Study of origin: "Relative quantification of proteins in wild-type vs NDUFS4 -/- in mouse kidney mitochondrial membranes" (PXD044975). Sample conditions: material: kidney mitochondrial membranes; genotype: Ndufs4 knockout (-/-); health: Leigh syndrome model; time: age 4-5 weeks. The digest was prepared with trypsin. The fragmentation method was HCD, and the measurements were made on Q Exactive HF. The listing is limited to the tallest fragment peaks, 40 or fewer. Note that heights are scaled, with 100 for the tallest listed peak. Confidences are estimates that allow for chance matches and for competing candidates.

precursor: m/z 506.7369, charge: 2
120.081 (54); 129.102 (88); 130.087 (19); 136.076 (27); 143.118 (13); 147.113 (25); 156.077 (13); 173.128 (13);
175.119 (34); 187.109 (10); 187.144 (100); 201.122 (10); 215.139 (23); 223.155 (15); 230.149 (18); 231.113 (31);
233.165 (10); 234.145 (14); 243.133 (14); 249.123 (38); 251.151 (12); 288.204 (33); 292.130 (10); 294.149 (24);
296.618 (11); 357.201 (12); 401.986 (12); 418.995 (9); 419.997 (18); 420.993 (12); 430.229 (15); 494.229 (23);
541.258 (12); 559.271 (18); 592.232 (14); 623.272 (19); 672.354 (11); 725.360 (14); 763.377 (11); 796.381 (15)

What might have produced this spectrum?
#1 EFIEAEM[Oxidation]K [high]

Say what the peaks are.
147.113 is y1+, 294.149 is y2+, 494.229 is y4+, 623.272 is y5+, 129.102 is y1-H2O+, 130.087 is y1-NH3+, 230.149 is y2-CH4SO+, 430.229 is y4-CH4SO+, 559.271 is y5-CH4SO+, 672.354 is y6-CH4SO+, 249.123 is a2+, 120.081 is immonium F

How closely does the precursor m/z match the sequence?
The error is +0.9 ppm, given a calculated m/z of 506.7364.

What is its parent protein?
NAD(P) transhydrogenase, mitochondrial (Nnt, Q61941), residues 295 to 302.